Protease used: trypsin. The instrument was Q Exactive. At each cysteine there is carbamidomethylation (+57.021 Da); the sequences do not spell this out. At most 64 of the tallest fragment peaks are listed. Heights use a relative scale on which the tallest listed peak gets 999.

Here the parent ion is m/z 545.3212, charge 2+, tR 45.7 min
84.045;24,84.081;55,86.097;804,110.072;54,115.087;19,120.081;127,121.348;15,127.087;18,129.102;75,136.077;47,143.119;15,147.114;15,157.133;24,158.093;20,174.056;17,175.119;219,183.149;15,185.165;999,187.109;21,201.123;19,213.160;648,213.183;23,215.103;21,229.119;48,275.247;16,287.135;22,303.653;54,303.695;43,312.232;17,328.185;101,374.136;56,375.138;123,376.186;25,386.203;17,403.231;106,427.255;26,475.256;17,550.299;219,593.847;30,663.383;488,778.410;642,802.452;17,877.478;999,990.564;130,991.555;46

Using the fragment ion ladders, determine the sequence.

Precursor: m/z 545.3212; charge: 2+; neutral mass: 1088.628 Da.

Take water plus a proton (19.018) as the start and read the y series from the C-terminus:
y1 175.119: +156.101 = R
y3 403.231: +228.112 = possibly D + L/I, or E + V, or M + P (order not shown)
y4 550.299: +147.068 = F
y5 663.383: +113.084 = L/I
y6 778.410: +115.027 = D
y7 877.478: +99.068 = V
y8 990.564: +113.086 = L/I
Step from the last y ion to MH+: 99.07 = V

Take a proton (1.007) as the start and read the b series from the N-terminus:
b2 213.160: +212.153 = possibly L/I + V (order not shown)
b3 312.232: +99.072 = V
b4 427.255: +115.023 = D

These singly charged ions give only part of the sequence: VLVDLF(228.112 Da)R. L = Leu or Ile.

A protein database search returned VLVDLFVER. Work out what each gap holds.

Gap 228.112 -> VE (228.111)
The peptide's calculated mass is 1088.623 Da.

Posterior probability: 0.99
Ions assigned: 84.045 -> imm E-H2O, 86.097 -> imm L/I, 120.081 -> imm F, 158.093 -> y1-NH3+, 175.119 -> y1+, 185.165 -> a2+, 187.109 -> int(VD-CO), 201.123 -> int(DL-CO), 213.160 -> b2+, 215.103 -> int(VD), 229.119 -> int(DL), 287.135 -> y2-NH3+, 312.232 -> b3+, 328.185 -> int(LVD), 376.186 -> int(DLF), 386.203 -> y3-NH3+, 403.231 -> y3+, 427.255 -> b4+, 475.256 -> int(VDLF), 550.299 -> y4+, 663.383 -> y5+, 778.410 -> y6+, 877.478 -> y7+, 990.564 -> y8+